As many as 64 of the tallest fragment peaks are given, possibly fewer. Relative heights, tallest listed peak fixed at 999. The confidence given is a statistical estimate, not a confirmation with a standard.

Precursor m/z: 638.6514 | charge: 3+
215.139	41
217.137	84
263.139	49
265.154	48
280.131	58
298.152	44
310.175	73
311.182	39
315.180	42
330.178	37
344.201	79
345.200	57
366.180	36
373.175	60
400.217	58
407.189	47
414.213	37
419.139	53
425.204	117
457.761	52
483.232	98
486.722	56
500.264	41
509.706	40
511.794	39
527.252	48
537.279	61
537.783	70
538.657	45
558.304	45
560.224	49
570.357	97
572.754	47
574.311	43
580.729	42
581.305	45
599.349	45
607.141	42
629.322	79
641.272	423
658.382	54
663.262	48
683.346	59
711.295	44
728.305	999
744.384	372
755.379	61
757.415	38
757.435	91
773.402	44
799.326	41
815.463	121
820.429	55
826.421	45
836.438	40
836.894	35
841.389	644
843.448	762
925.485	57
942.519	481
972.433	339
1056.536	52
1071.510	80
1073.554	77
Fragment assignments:
y(6) 728.305
b(7) 843.448
y(7) 841.389
b(8) 942.519
y(5) 641.272
b(6) 744.384
y(8) 972.433
y(3) 425.204
b(4)-NH3 483.232
y(9) 1071.510
int. VML 344.201
b(9) 1073.554
y(2) 310.175
b(9)++ isotope 537.783
b(9)++ 537.279
b(8)-NH3 925.485
y(8)++ 486.722
int. SSED 419.139
b(9)-NH3 1056.536
y(9)-H2O++ 527.252
y(3)-H2O 407.189
b(7)-NH3 826.421
y(6)-NH3 711.295
int. WK 315.180
b(4) 500.264
Peptide candidates:
* ANWKPFVVMLSSEDYK (very strong, 99%)
Calculated mass: 1912.9393 Da; Explained intensity: 72%; Cleavages seen: 9 of 15; Order not fixed by the main ion series: A1-K4, P5-F6, S12-E13, Y15-K16

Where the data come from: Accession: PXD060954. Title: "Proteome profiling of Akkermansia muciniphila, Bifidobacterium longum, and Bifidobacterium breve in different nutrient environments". Species sampled: Akkermansia muciniphila ATCC BAA-835. The sample: strain: ATCC BAA-835; treatment: monoculture; medium: BHI base medium; material: cell pellet; time: 24 h. Protease for the digest: trypsin. Acquisition was done on timsTOF Pro.